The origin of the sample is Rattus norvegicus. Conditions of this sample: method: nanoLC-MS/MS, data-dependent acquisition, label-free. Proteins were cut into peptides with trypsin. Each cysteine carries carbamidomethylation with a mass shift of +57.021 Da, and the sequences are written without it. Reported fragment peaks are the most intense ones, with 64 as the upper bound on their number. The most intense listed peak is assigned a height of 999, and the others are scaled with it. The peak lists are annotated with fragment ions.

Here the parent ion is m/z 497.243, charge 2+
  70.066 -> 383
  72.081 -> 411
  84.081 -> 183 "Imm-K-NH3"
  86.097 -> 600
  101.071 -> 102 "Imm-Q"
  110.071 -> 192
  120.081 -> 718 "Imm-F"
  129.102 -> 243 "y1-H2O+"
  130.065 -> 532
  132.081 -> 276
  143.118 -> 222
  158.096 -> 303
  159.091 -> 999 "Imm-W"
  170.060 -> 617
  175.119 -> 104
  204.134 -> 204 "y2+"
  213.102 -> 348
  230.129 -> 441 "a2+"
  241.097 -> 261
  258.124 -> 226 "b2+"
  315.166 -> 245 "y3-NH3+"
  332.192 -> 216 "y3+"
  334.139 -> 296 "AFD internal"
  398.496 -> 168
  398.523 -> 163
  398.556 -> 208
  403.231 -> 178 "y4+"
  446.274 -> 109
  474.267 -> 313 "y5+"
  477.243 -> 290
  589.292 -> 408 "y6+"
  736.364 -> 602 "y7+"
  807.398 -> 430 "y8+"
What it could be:
1. WAFDAAQGK, probability 99%
Formula: C46H64N12O13
Backbone bonds with an ion: 7 of 8
Source protein: Protein AMBP (Ambp, Q64240)
Location: 302-310
Observed mass: 992.471 Da
Stretches of unproven order: G8-K9